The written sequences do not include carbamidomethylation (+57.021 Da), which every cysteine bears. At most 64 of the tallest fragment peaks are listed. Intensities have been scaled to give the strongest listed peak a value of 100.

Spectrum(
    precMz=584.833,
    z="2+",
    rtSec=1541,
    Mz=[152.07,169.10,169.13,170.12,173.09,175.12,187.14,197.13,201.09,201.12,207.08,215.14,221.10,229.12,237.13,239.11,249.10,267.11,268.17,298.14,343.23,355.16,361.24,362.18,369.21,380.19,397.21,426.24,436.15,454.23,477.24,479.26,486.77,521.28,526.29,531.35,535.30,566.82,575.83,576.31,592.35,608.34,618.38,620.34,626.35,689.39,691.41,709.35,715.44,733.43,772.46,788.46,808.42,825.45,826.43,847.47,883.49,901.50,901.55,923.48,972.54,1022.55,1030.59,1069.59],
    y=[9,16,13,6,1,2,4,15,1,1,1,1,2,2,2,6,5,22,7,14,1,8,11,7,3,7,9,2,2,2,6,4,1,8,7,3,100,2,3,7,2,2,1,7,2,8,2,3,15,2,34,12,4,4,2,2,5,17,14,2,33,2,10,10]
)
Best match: VPAEGPSGLK(+86.04)K (prob. 75%) or VPAEGPSGLKK(+86.04) (prob. 15%)
Measured neutral mass: 1167.651 Da
Peaks accounted for (top candidate): y10++ 535.30; y7 772.46; y9 972.54; y8 901.50; int(PA) 169.10; y6 715.44; b2 197.13; int(PAE) 298.14; a2 169.13; y2 361.24; y10 1069.59; b4 397.21; int(PAEG) 355.16; b3 268.17; y10-H2O++ 526.29; y8-H2O 883.49; b9 808.42; a4 369.21; y4 531.35; p-H2O++ 575.83; b5 454.23; b10 1022.55; a5 426.24; y5 618.38; y9++ 486.77; int(AE) 201.09; int(AE-CO) 173.09; y2-H2O 343.23

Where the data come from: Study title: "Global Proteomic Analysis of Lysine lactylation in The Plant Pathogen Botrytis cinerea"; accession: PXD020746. Proteome-wide survey of lysine lactylation in the necrotrophic plant pathogen Botrytis cinerea. Mycelial proteins from a pooled set of cultures were digested, lactylated peptides were enriched with a pan anti-lactyllysine antibody and identified by LC-MS/MS; there is no comparison between conditions. Mycelia grown in YEPD, lysed in urea buffer, TCA/acetone precipitated, trypsin digested, high-pH reverse-phase fractionated, anti-lactyllysine immunoaffinity enriched; nanoLC C18 reversed-phase, Q Exactive Orbitrap data-dependent MS/MS. Proteins were subjected to digestion with trypsin. Instrument used: Q Exactive HF. Fragmentation used: HCD.